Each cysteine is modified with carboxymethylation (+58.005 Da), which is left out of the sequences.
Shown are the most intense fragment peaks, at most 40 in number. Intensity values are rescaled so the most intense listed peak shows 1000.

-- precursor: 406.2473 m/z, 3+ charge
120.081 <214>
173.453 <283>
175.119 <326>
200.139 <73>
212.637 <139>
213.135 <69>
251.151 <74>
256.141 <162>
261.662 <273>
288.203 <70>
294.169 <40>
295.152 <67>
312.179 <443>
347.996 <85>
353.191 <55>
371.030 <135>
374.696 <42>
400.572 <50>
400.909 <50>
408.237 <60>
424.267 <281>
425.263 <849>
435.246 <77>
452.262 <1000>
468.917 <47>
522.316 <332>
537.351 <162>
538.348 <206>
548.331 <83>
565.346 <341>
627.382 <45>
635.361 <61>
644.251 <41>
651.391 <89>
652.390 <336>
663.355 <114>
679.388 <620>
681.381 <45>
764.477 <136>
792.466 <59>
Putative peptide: [Formyl]-ARPVINILHR
ID confidence: 85%
Alternatives: none close
PTMs: formylation on the N-terminus
Error: +0.0 ppm
Bonds covered: 8 of 9
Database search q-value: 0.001
Protein: Integrin alpha-3 (Itga3, Q62470)
Position in protein: 463-472
Organism: Mus musculus
Precursor neutral mass: 1215.720 Da
Residues the ladder does not order: A1-R2
Fragment ions: 175.119 y1, 213.135 y3++, 251.151 int(LH), 256.141 b2, 294.169 y2-H2O, 295.152 y2-NH3, 312.179 y2, 353.191 b3, 400.572 parent-NH3+++, 400.909 parent-NH3+++ M+1, 408.237 y3-NH3, 424.267 y7-NH3++, 425.263 y3, 452.262 b4, 537.351 a5, 538.348 y4, 565.346 b5, 635.361 y5-NH3, 651.391 a6, 652.390 y5, 679.388 b6, 764.477 a7, 792.466 b7

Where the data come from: The sample was taken from Mus musculus. Cleavage enzyme: trypsin. The instrument used was Orbitrap Fusion.